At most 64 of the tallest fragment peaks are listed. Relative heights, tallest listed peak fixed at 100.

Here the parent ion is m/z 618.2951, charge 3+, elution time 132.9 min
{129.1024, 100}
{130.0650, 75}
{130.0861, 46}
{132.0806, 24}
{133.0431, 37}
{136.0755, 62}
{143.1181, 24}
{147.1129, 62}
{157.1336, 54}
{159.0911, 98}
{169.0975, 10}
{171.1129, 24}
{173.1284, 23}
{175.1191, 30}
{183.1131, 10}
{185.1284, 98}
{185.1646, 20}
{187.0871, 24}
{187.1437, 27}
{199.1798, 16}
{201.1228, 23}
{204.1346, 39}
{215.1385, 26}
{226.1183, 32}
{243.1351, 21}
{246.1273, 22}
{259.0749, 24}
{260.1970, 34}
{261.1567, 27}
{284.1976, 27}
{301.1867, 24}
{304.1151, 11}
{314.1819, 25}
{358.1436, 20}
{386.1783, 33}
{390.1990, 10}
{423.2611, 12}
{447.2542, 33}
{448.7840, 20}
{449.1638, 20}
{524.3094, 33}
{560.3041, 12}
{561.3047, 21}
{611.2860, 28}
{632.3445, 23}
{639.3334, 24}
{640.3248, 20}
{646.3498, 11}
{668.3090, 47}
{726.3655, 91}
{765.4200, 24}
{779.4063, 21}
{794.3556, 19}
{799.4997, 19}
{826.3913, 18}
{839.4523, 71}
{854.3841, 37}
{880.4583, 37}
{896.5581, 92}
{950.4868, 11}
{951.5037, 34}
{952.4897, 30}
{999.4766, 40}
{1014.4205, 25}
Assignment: DNRPQGWC(+57.02)LSDTYLK
Confidence: 99%
Also possible: nothing close
Modified residues: carbamidomethylation on C8
Elemental formula: C80H121N23O26S
Precursor error: +3.3 ppm
Bond coverage: 11 of 14
From protein: Mediator of RNA polymerase II transcription subunit 23 (MED23, Q9ULK4)
Residues: 1036-1050
Matched peaks: 129.1024 (y1-H2O), 130.0861 (y1-NH3), 133.0431 (imm(C(cam))), 136.0755 (imm(Y)), 147.1129 (y1), 159.0911 (imm(W)), 260.1970 (y2), 304.1151 (int. SDT), 386.1783 (b3), 423.2611 (y3), 524.3094 (y4), 611.2860 (b5), 639.3334 (y5), 668.3090 (b6), 726.3655 (y6), 826.3913 (a7), 839.4523 (y7), 854.3841 (b7), 999.4766 (y8), 1014.4205 (b8)

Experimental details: The biological material was derived from Homo sapiens. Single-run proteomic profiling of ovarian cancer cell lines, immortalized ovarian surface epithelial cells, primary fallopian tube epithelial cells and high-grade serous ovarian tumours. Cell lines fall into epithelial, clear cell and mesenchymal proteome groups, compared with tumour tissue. The digesting enzyme was trypsin. Which fragmentation method? HCD.